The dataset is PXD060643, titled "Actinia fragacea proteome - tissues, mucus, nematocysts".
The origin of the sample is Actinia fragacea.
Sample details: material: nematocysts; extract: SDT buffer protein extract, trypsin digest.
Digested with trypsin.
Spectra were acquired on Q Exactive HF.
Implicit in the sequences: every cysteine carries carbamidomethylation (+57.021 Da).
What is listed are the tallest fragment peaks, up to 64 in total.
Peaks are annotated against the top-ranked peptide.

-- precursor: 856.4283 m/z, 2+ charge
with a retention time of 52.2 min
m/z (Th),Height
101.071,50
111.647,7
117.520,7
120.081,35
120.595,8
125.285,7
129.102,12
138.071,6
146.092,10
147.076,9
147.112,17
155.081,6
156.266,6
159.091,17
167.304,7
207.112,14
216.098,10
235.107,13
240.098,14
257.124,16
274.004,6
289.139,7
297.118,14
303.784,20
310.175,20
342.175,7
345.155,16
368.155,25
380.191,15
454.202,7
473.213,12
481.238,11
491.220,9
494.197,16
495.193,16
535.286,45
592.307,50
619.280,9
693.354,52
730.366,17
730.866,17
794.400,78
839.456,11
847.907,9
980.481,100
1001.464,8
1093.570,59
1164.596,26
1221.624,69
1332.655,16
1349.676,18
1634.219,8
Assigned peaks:
- y1 +K, 147.112
- y2 +Y, 310.175
- y5 +PGA, 535.286
- y6 +G, 592.307
- y7 +T, 693.354
- y8 +T, 794.400
- y9 +W, 980.481
- y10 +L, 1093.570
- y11 +A, 1164.596
- y12 +G, 1221.624
- y13 +Q, 1349.676
- b2 +FS, 235.107
- b4 +QQ, 491.220
- b6 +GA, 619.280
- y1-H2O, 129.102
- y13-NH3, 1332.655
- y14-H2O^2, 730.366
- y14-NH3^2, 730.866
- b3-H2O, 345.155
- b4-H2O, 473.213
- a2, 207.112
- parent-NH3^2, 847.907
- GP internal, 155.081
- SQ internal, 216.098
- QQ internal, 257.124
- imm(Q), 101.071
- imm(F), 120.081
- imm(W), 159.091
Proposed sequence: FSQQGALWTTGPGAYK - 99%
Modifications: none | Calculated mass: 1710.8366 Da | Precursor mass error: +3.2 ppm | Bond coverage: 12 of 15 | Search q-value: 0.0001 | Order not fixed by the main ion series: F1-S2, P12-A14